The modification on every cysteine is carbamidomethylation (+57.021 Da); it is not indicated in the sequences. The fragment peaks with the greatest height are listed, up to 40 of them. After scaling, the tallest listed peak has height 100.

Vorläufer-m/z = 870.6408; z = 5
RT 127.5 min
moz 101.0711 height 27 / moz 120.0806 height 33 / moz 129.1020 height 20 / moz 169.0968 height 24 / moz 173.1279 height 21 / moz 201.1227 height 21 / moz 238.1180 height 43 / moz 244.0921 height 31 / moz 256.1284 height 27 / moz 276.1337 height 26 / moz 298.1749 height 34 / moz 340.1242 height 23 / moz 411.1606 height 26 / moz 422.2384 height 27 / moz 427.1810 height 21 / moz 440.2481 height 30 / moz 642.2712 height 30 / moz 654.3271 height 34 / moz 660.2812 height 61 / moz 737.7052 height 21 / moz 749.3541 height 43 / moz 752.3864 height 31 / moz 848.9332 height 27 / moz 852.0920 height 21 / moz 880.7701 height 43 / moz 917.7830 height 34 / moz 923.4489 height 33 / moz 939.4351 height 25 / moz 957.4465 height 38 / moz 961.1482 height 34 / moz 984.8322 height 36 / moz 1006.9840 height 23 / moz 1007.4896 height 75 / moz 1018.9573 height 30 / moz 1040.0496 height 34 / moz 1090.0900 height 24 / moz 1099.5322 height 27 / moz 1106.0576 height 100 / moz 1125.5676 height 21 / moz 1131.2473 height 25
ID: QDTVSEPVTPASLAALQSDVQPVGHDYVEEVRNDEGKVIR as its M+1 isotope
Match probability: 60%
Alternative assignments: other 40%
Precursor neutral mass: 4348.168 Da (M+1 peak)
Matched peaks: {"y19^2": 1106.0576, "y19^3": 737.7052, "y23^3": 880.7701, "y24^3": 923.4489, "y25^3": 961.1482, "y26^3": 984.8322, "y31^3": 1131.2473, "b2": 244.0921, "b6": 660.2812, "b9": 957.4465, "b4-NH3": 427.1810, "b6-H2O": 642.2712, "b9-H2O": 939.4351, "a1": 101.0711, "internal PA": 169.0968, "internal TV-CO": 173.1279, "internal TV": 201.1227, "internal PAS-H2O": 238.1180, "internal PAS": 256.1284, "internal PVT": 298.1749, "internal PASLA": 440.2481}

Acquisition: In terms of species, the sample is from Homo sapiens. Conditions of this sample: method: strong cation exchange fractionation; extract: strong cation exchange peptide fraction; fraction: SCX fraction 5. The protein sample was treated with trypsin for digestion. Peptides were fragmented with HCD.